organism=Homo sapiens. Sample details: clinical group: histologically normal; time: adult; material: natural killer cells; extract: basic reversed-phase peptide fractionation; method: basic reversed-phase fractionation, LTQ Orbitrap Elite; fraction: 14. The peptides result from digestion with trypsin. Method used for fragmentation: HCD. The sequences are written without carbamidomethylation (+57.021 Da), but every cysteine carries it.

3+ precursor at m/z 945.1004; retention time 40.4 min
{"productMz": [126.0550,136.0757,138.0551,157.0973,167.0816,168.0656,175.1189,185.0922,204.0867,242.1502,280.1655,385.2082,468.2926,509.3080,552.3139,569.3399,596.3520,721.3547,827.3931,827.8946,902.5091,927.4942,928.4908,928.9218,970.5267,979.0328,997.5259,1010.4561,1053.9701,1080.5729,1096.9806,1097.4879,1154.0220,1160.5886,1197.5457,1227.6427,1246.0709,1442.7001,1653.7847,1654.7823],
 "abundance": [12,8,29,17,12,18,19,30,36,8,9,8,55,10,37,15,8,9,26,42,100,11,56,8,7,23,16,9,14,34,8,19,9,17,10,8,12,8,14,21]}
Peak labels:
immonium Y 136.0757
y1 175.1189
int SPSL 385.2082
y4 468.2926
y5 596.3520
y14++ 827.8946
y16++ 928.9218
y17++ 1010.4561
y18++ 1053.9701
y19++ 1097.4879
y20++ 1154.0220
y21++ 1197.5457
y22++ 1246.0709
y12 1442.7001
y14 1654.7823
Possible sequences:
#1 ASPSPSLSSYSDPDSGHYCQ(deam)LQPPVR, probability 0.85
Molecular formula: C121H181N33O44S
Theoretical neutral mass: 2832.2661 Da
Error: +4.7 ppm
Matched intensity: 31%
Bond coverage: 12 of 25
Stretches of unproven order: A1-S4, S11-D12, P13-D14, S15-L21, P23-V25